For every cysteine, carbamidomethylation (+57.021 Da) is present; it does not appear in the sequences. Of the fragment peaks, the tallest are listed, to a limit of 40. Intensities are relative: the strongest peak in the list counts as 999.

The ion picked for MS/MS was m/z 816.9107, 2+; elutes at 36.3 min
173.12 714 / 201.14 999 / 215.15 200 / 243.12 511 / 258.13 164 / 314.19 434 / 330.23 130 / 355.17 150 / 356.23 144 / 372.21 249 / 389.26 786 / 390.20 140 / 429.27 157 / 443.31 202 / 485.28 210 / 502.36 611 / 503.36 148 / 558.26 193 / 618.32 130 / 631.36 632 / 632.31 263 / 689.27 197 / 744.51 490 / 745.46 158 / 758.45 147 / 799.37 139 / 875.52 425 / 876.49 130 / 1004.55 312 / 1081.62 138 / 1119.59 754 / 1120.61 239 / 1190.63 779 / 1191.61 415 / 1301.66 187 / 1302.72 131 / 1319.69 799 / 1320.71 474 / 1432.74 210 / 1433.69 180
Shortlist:
  SLIEADEMLEINQK: high, 99%
Molecular formula: C69H117N17O26S; Monoisotopic mass: 1631.8076 Da; Intensity explained: 86%; Bond coverage: 10 of 13; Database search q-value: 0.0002; Observed mass: 1631.807 Da; Order not fixed by the main ion series: S1-L2, N12-K14
Fragment assignments: 389.26 (y3) | 502.36 (y4) | 631.36 (y5) | 744.51 (y6) | 875.52 (y7) | 1004.55 (y8) | 1119.59 (y9) | 1190.63 (y10) | 1319.69 (y11) | 1432.74 (y12) | 201.14 (b2) | 314.19 (b3) | 443.31 (b4) | 758.45 (b7) | 258.13 (y2-NH3) | 372.21 (y3-NH3) | 485.28 (y4-NH3) | 429.27 (y7-H2O²⁺) | 1301.66 (y11-H2O) | 173.12 (a2) | 390.20 (y3 13C) | 503.36 (y4 13C) | 632.31 (y5 13C) | 745.46 (y6 13C) | 876.49 (y7 13C) | 1120.61 (y9 13C) | 1191.61 (y10 13C) | 1302.72 (y11-H2O 13C) | 1320.71 (y11 13C) | 1433.69 (y12 13C)

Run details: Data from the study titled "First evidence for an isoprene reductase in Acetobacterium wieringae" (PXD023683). Conditions of this sample: organism: enrichment culture (Acetobacterium wieringae and Comamonas sp.); material: cells; medium: H2/bicarbonate minimal medium; treatment: isoprene; time: 10 days. Peptides were produced with trypsin as the protease. The measurements used Orbitrap Fusion Lumos as the mass spectrometer and HCD for fragmentation. Expect fragment mass errors of up to 0.5 m/z.